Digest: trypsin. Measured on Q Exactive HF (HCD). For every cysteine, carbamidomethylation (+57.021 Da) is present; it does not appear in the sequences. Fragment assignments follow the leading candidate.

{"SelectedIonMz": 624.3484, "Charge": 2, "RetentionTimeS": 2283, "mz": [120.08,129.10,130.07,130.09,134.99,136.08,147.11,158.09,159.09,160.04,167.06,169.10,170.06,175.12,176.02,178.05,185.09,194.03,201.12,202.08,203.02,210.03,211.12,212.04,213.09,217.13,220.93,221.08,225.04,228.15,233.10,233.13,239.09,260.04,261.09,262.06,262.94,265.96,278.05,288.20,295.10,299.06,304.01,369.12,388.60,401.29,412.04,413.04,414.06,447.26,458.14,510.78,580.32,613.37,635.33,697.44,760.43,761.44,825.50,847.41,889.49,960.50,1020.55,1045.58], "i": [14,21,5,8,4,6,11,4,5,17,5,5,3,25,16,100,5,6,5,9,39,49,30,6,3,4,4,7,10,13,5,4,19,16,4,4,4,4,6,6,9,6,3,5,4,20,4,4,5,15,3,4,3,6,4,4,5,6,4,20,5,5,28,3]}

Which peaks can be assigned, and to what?
175.12: y1, 288.20: y2, 401.29: y3, 613.37: y5, 760.43: y6, 1020.55: y8, 510.78: y8++, 228.15: b2, 635.33: b5, 847.41: b7, 960.50: b8, 158.09: y1-NH3, 580.32: y9-NH3++, 211.12: b2-NH3, 120.08: immonium F, 136.08: immonium Y

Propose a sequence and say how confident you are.
  ARPYFPDLLR - 0.99